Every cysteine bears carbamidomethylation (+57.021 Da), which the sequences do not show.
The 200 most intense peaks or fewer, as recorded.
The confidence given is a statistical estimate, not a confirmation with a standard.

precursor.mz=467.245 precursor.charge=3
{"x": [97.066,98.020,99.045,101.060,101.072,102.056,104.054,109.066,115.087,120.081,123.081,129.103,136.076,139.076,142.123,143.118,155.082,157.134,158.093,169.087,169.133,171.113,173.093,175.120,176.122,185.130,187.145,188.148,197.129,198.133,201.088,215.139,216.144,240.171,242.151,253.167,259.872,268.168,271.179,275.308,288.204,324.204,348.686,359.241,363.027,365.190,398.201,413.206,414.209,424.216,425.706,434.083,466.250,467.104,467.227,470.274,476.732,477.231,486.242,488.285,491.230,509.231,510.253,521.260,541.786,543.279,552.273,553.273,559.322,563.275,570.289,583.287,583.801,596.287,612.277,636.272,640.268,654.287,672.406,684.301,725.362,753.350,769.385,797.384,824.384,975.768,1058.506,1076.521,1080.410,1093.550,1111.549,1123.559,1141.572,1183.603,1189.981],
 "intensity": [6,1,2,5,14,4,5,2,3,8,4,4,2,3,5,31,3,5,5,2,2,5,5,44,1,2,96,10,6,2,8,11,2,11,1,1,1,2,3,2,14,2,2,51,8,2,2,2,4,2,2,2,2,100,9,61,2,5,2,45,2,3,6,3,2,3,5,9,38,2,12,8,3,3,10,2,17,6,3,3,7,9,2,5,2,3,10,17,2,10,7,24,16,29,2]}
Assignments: none made
Sequence: no peptide assigned

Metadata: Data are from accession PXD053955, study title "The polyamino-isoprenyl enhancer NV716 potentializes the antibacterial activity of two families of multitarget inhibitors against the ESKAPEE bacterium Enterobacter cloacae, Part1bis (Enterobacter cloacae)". Taxonomy: Enterobacter cloacae. Conditions of this sample: strain: ATCC 23355; material: cell lysate; extract: streptavidin enrichment of click-labelled proteins. The enzyme used for digestion was trypsin. Which instrument? Q Exactive Plus. Fragments with a clear isotope pattern were recalculated as singly charged ions.